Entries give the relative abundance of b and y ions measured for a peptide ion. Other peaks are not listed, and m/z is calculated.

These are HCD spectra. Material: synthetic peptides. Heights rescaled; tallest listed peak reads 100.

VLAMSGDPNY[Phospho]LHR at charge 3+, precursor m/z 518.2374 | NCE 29
```
(175.119,21.0) "y1"
(213.160,48.0) "b2"
(284.197,16.0) "b3"
(312.178,11.0) "y2"
(425.262,12.0) "y3"
(440.197,100.0) "y6 2+"
(497.711,5.0) "y7 2+"
(526.221,15.0) "y8 2+"
(569.737,70.0) "y9 2+"
(635.258,29.0) "y10 2+"
(668.292,8.0) "y4"
(670.776,49.0) "y11 2+"
(727.318,6.0) "y12 2+"
(782.335,5.0) "y5"
(879.387,89.0) "y6"
(994.414,4.0) "y7"
(1051.436,12.0) "y8"
(1138.468,24.0) "y9"
```

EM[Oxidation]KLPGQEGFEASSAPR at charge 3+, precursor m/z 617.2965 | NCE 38
```
(172.108,10.0) "y3 2+"
(175.119,12.0) "y1"
(259.140,1.0) "y5 2+"
(272.172,24.0) "y2"
(277.085,6.0) "b2"
(343.209,14.0) "y3"
(405.180,4.0) "b3"
(430.241,30.0) "y4"
(517.273,67.0) "y5"
(518.264,18.0) "b4"
(588.310,100.0) "y6"
(666.813,2.0) "y13 2+"
(667.308,2.0) "b12 2+"
(672.339,1.0) "b6"
(717.353,61.0) "y7"
(800.397,1.0) "b7"
(864.421,16.0) "y8"
(921.442,33.0) "y9"
(986.461,2.0) "b9"
(1050.485,11.0) "y10"
(1235.565,4.0) "y12"
(1332.618,2.0) "y13"
```

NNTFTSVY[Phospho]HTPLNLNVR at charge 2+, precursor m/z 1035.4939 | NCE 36
```
(175.119,22.0) "y1"
(229.093,37.0) "b2"
(330.141,16.0) "b3"
(388.230,6.0) "y3"
(501.314,4.0) "y4"
(615.357,4.0) "y5"
(825.494,100.0) "y7"
(926.542,37.0) "y8"
(1063.601,40.0) "y9"
(1306.630,22.0) "y10"
(1405.699,5.0) "y11"
(1492.731,6.0) "y12"
(1593.778,5.0) "y13"
```

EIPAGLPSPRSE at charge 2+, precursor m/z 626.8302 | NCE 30
```
(148.060,5.0) "y1"
(243.134,5.0) "b2"
(336.669,2.0) "y6 2+"
(393.211,2.0) "y7 2+"
(468.245,4.0) "b5"
(488.246,2.0) "y4"
(505.767,58.0) "y10 2+"
(575.278,3.0) "y5"
(581.329,4.0) "b6"
(672.331,100.0) "y6"
(785.415,3.0) "y7"
(842.437,16.0) "y8"
(913.474,9.0) "y9"
(1010.527,22.0) "y10"
```